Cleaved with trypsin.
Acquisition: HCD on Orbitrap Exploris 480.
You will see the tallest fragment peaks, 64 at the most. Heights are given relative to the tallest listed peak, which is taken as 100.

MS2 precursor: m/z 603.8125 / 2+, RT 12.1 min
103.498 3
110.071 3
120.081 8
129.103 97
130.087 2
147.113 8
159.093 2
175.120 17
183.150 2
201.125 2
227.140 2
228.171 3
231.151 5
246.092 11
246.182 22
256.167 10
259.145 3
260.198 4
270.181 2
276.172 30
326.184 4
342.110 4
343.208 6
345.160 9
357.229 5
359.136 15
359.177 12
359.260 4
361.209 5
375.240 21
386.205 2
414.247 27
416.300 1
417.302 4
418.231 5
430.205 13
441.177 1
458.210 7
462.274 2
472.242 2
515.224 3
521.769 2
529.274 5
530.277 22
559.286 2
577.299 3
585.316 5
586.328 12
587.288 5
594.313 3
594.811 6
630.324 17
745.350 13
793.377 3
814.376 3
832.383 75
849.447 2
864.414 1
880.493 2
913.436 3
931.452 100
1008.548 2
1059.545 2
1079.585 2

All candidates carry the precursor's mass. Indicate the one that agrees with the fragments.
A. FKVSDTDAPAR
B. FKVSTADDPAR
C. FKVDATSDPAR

A, sequence FKVSDTDAPAR.

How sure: 99%
Explained peaks:
- imm. F, 120.081
- y1, 175.120
- internal KV, 228.171
- b2-NH3, 259.145
- b2, 276.172
- y3-NH3, 326.184
- y3, 343.208
- b3-H2O, 357.229
- b3, 375.240
- y4, 414.247
- b4, 462.274
- y10-NH3++, 521.769
- y5, 529.274
- y10++, 530.277
- b5-H2O, 559.286
- b5, 577.299
- precursor-H2O++, 594.811
- y6, 630.324
- y7, 745.350
- b7, 793.377
- y8-H2O, 814.376
- y8, 832.383
- b8, 864.414
- y9-H2O, 913.436
- y9, 931.452
- y10, 1059.545